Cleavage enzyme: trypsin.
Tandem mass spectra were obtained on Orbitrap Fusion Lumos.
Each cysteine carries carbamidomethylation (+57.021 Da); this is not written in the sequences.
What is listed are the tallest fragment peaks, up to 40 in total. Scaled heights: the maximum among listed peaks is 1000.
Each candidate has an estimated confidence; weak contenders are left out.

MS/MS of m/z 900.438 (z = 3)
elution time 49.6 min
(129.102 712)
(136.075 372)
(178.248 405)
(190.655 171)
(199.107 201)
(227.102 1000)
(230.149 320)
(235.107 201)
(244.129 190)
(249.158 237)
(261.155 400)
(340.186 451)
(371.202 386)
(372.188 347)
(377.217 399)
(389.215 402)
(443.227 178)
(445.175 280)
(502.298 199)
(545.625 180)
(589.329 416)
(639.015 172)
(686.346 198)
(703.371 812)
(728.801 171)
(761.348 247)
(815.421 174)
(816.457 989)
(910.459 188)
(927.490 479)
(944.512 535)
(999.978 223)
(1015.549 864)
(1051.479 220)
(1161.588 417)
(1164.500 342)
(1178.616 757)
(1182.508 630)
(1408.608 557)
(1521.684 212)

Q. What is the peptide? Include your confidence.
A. TKFPSMEETMPEIYAQLNSIQNK 99%

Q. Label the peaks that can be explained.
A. 129.102 -> y1-H2O; 136.075 -> Imm-Y; 199.107 -> int PE-CO; 227.102 -> int PE; 230.149 -> b2; 235.107 -> int YA; 244.129 -> y2-NH3; 261.155 -> y2; 340.186 -> int PEI; 371.202 -> y3-H2O; 372.188 -> y3-NH3; 377.217 -> b3; 389.215 -> y3; 443.227 -> int QLNS; 445.175 -> int PSME; 502.298 -> y4; 589.329 -> y5; 686.346 -> y6-NH3; 703.371 -> y6; 761.348 -> b13++; 816.457 -> y7; 927.490 -> y8-NH3; 944.512 -> y8; 1015.549 -> y9; 1051.479 -> b9; 1161.588 -> y10-NH3; 1164.500 -> b10-H2O; 1178.616 -> y10; 1182.508 -> b10; 1408.608 -> b12; 1521.684 -> b13

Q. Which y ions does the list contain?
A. y2, y3, y4, y5, y6, y7, y8, y9 and y10.

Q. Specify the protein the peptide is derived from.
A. Pyruvate, phosphate dikinase (CTI16_04535, A0AAJ3RKD1), residues 323 to 345.